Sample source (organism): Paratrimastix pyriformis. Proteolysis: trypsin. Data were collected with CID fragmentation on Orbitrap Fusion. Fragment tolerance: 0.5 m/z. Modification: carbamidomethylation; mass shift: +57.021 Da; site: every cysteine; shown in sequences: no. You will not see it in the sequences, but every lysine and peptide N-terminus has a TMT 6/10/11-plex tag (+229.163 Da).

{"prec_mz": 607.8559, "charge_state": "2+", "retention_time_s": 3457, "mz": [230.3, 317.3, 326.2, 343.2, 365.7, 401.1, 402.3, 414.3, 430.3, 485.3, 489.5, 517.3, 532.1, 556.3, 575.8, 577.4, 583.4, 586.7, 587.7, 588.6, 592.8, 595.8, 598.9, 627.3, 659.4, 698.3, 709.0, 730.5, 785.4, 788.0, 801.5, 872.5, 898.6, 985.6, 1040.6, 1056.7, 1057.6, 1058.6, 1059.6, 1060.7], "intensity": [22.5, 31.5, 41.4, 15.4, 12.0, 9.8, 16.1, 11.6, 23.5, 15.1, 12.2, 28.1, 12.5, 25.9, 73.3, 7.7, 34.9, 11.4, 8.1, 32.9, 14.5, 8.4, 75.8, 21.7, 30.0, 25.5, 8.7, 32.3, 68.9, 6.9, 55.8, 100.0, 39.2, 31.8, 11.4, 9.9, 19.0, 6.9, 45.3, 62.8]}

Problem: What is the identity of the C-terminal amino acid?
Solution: That is arginine (R).

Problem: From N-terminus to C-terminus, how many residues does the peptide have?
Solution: The peptide is 11 residues long.

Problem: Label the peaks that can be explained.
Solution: 343.2 = y3, 414.3 = y4, 485.3 = y5, 556.3 = y6, 627.3 = y7, 698.3 = y8, 785.4 = y9, 898.6 = y10, 317.3 = b1, 430.3 = b2, 517.3 = b3, 659.4 = b5, 730.5 = b6, 801.5 = b7, 872.5 = b8, 1040.6 = b10, 402.3 = a2, 489.5 = a3, 598.9 = prec-H2O++

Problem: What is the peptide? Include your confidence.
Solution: SLSAAAAAPAR (prob. 99%)

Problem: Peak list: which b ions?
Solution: b1, b2, b3, b5, b6, b7, b8 and b10.

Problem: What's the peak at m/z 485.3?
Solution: You are looking at y5 at m/z 485.3, which corresponds to the last 5 residues (AAPAR), charge 1+.

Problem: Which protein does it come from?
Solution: DNA polymerase phi (PAPYR_5822, A0ABQ8UJM9), residues 470 to 480.

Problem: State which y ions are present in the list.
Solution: y3, y4, y5, y6, y7, y8, y9 and y10.